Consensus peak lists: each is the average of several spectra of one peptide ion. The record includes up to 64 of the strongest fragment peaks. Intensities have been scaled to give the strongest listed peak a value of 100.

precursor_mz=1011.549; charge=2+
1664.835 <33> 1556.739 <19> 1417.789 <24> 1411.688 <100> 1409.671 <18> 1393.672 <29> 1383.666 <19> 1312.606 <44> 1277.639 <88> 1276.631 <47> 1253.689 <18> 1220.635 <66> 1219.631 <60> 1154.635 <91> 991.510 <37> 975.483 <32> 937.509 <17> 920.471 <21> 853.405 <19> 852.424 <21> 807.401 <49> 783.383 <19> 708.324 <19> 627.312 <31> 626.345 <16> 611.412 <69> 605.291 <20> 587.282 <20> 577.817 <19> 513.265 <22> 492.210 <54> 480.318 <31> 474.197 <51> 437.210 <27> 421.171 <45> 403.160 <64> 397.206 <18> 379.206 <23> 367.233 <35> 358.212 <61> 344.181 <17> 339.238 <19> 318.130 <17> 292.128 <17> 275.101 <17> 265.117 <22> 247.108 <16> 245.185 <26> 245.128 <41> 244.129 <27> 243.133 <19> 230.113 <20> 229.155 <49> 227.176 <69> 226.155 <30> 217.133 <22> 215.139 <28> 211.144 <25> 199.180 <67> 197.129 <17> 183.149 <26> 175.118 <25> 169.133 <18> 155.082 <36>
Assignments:
y2-H2O+	227.18
y2+	245.19
a2+	265.12
b2-H2O+	275.10
int PGVL	367.23
b3-H2O+	403.16
b3+	421.17
int AEHV	437.21
b4-H2O+	474.20
int PGVLL	480.32
b4+	492.21
b5-H2O+	587.28
b5+	605.29
y6+	611.41
b14++	783.38
b8+	975.48
b11+	1312.61
b12-H2O+	1393.67
b12+	1411.69
y13+	1417.79
b15+	1664.84
Candidate peptides:
* EYQAIEQLAEHVPGVLLL: confident
PTMs: none | Chemical formula: C93H148N22O28 | Theoretical neutral mass: 2021.0833 Da | Intensity explained: 38% | Bond coverage: 9 of 17

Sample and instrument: This one is from Escherichia coli. Fragmentation mode: HCD.